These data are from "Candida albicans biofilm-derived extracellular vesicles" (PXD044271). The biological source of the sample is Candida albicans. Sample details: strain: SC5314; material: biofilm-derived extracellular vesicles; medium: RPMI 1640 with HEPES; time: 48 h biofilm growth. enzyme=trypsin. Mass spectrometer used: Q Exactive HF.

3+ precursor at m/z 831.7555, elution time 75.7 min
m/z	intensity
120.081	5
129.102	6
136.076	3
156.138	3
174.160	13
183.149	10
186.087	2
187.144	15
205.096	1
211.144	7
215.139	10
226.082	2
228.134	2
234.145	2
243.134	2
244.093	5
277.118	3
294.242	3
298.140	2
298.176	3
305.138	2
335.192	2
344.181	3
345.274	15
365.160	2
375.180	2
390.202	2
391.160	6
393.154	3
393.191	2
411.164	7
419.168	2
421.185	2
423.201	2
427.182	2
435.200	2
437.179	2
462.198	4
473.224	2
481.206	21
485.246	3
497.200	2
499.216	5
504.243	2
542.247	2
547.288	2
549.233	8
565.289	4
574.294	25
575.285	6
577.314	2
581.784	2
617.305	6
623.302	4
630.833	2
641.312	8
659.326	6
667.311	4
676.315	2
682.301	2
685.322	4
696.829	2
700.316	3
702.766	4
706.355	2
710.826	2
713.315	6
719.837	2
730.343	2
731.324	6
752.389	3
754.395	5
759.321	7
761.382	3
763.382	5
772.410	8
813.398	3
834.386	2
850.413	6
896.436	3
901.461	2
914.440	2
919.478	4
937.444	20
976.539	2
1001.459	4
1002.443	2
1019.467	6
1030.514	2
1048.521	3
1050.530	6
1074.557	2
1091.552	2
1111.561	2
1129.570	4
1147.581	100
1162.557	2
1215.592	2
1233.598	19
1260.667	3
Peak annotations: 120.081 F immonium; 129.102 y(1)-H2O; 183.149 internal IP-CO; 186.087 internal NA; 187.144 a(2); 211.144 internal IP; 215.139 b(2); 226.082 internal EN-H2O; 234.145 y(2); 243.134 internal IE; 244.093 internal EN; 277.118 internal FE; 298.176 internal PLS; 335.192 y(3); 344.181 b(3); 390.202 internal IFE; 391.160 internal FEN; 462.198 internal FENA; 473.224 b(4); 504.243 internal IFEN; 542.247 b(5)-H2O; 565.289 y(11)-H2O++; 574.294 y(11)++; 577.314 y(5); 630.833 y(12)++; 641.312 b(6)-H2O; 659.326 b(6); 706.355 y(6); 754.395 b(7)-H2O; 763.382 y(7); 772.410 b(7); 850.413 y(8); 901.461 b(8)-H2O; 919.478 b(8); 937.444 y(9); 1030.514 b(9)-H2O; 1048.521 b(9); 1050.530 y(10); 1129.570 y(11)-H2O; 1147.581 y(11); 1162.557 b(10); 1215.592 b(11)-H2O; 1233.598 b(11); 1260.667 y(12)
ID: TIEESVIFENAIPLSSGEELTSK (confidence 99%)
PTMs: none | Theoretical neutral mass: 2492.2534 Da | Mass error: -3.5 ppm | Backbone bonds with an ion: 18 of 22 | Taxon: Candida albicans | Measured neutral mass: 2492.245 Da | Stretches of unproven order: T1-I2, S5-V6, E19-L20, S22-K23